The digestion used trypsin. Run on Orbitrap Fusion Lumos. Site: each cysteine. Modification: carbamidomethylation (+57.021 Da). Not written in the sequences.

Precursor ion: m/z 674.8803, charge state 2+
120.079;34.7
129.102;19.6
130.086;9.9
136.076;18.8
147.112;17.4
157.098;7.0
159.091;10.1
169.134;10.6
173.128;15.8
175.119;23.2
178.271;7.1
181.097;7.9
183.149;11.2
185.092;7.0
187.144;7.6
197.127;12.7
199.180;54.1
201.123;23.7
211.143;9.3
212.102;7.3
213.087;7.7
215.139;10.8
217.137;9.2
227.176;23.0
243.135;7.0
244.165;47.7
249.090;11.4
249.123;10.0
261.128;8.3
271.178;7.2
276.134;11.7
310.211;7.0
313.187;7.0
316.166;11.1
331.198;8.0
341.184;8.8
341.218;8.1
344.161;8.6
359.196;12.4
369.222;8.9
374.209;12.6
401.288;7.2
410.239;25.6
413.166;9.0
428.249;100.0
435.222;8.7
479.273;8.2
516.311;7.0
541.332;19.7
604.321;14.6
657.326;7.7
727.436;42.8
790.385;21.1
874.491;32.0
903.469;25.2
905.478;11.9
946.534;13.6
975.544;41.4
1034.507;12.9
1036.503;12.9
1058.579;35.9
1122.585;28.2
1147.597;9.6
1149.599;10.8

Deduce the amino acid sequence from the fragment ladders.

With a charge of 2+, the precursor at m/z 674.8803 amounts to 1347.746 Da as a neutral molecule.

Beginning at water plus a proton (19.018), read the y ions from the C-terminus:
y1 147.112: +128.094 = K
y2 244.165: +97.053 = P
y3 331.198: +87.033 = S
y4 428.249: +97.051 = P
y5 541.332: +113.083 = L/I
y7 727.436: +186.104 = a gap that fits S + V (order open)
y8 874.491: +147.055 = F
y9 975.544: +101.053 = T
y10 1122.585: +147.041 = M(+15.99)
Delta mass, final y ion to intact peptide (MH+): 226.17 = a mass that would fit L/I + L/I

In the b series, reading runs from the N-terminus and begins at a proton (1.007):
b2 227.176: +226.169 = a mass that would fit L/I + L/I
b3 374.209: +147.033 = M(+15.99)

Reading, N- to C-terminus: (226.169 Da)M(ox)TF(186.104 Da)LPSPK (unresolved stretches are given as masses). L is written for L/I.

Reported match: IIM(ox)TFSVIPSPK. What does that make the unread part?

226.169: II, 226.168 by calculation
186.104: SV, 186.100 by calculation
Total: 1347.747 Da calculated, 1347.746 Da from the precursor.

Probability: 0.99
Fragment ions: y4 (428.25), a2 (199.18), y2 (244.17), y7 (727.44), y9 (975.54), y10-CH4SO (1058.58), Imm-F (120.08), y8 (874.49), y10 (1122.59), y4-H2O (410.24), b2 (227.18), y5 (541.33), y1-H2O (129.10), y1 (147.11), b5-H2O (604.32), b3 (374.21), int(M(ox)T) (249.09), int(IP-CO) (183.15), int(TF) (249.12), y1-NH3 (130.09), int(IP) (211.14), int(TFSV) (435.22), int(IM(ox)) (261.13), y9-H2O^2 (479.27), y3 (331.20), y3-H2O (313.19), int(PS) (185.09), b3-CH4SO (310.21), int(PS-CO) (157.10)